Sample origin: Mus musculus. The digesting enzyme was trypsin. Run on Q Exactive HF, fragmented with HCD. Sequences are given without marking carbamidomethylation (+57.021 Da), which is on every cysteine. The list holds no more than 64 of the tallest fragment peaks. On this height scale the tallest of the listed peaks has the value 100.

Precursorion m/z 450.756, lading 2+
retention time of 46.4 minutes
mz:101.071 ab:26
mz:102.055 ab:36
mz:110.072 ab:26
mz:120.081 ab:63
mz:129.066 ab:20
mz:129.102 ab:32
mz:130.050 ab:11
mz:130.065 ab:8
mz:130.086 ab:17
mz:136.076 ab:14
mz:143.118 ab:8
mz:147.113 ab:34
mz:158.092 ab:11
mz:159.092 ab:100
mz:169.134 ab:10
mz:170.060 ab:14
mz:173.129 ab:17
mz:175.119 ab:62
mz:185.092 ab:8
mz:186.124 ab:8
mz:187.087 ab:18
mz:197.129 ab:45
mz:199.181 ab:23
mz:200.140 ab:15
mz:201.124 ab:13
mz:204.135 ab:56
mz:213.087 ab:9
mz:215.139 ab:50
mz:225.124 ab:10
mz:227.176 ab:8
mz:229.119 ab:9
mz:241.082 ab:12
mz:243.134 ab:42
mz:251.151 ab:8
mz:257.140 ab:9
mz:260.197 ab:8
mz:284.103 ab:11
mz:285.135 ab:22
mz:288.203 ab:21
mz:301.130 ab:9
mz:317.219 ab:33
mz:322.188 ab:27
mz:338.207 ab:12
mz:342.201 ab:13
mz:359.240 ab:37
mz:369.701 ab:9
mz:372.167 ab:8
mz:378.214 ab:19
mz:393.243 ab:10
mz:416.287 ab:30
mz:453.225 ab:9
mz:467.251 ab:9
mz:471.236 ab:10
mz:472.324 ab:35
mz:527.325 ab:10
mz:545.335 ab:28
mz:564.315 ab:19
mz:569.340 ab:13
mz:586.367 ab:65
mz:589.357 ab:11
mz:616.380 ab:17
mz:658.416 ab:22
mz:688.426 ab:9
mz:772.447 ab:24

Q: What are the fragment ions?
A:
175.12 y1 +R
288.20 y2 +L
359.24 y3 +A
472.32 y4 +L
586.37 y5 +N
772.45 y6 +W
129.07 b2 +GA
158.09 y1-NH3
569.34 y5-NH3
378.21 y6-NH3 2+
101.07 a2
372.17 AWN internal
159.09 Imm-W

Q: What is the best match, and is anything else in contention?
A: GAWNLALR
Confidence in the match: firm, 99%

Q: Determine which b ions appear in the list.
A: b2.